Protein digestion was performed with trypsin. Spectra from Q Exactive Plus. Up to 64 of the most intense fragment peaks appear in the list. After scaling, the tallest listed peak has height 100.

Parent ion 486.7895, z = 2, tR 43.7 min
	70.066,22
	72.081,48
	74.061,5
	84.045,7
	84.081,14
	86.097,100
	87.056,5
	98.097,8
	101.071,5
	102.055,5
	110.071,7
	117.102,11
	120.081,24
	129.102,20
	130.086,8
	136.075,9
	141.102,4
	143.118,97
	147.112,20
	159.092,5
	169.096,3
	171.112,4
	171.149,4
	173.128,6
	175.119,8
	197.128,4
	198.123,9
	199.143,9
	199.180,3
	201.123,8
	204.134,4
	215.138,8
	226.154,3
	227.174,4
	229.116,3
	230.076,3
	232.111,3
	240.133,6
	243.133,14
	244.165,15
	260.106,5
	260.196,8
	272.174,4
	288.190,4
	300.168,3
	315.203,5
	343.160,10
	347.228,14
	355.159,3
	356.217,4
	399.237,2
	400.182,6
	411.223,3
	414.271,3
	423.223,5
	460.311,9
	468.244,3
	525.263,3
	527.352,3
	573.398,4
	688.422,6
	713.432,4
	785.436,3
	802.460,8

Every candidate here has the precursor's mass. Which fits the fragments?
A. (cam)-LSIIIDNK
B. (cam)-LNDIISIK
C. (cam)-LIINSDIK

B; (cam)-LNDIISIK. Matched b and y ions per candidate: 3 for A, 9 for B and 4 for C.

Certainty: strong
What each peak is:
84.081: imm(K-NH3)
86.097: imm(L/I)
87.056: imm(N)
129.102: y1-H2O
130.086: y1-NH3
143.118: a1
147.112: y1
171.112: b1
173.128: internal IS-CO
199.180: internal II-CO
201.123: internal IS
227.174: internal II
229.116: internal DI
230.076: internal ND
260.196: y2
343.160: internal NDI
347.228: y3
400.182: b3
460.311: y4
573.398: y5
688.422: y6
785.436: y7-NH3
802.460: y7